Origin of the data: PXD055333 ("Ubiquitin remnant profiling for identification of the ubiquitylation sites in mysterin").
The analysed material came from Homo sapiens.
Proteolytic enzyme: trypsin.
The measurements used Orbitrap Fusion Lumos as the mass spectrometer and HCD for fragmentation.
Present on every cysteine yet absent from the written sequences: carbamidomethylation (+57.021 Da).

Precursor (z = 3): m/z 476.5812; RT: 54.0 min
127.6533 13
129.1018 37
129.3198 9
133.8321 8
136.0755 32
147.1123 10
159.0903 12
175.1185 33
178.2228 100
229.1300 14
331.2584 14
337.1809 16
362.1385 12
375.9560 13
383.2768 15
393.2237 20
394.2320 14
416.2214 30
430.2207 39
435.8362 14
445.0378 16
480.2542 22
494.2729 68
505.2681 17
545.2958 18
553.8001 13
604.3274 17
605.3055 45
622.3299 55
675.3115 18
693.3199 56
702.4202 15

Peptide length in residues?
11 residues in total.

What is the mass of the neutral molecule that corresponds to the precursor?
It comes to 1426.722 Da, via (m/z − 1.00728) × 3.

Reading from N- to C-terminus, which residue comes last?
That is arginine (R).

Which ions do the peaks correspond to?
175.1185 [y1] | 393.2237 [y3] | 494.2729 [y4] | 622.3299 [y5] | 693.3199 [b5] | 229.1300 [y2-17] | 605.3055 [y5-17] | 675.3115 [b5-18] | 136.0755 [Y immonium]

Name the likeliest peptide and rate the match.
1. SK(gg)YEALQTFAR (0.99)

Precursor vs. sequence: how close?
The mass error is +0.9 ppm, as the calculated m/z is 476.5808.

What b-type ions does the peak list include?
b5.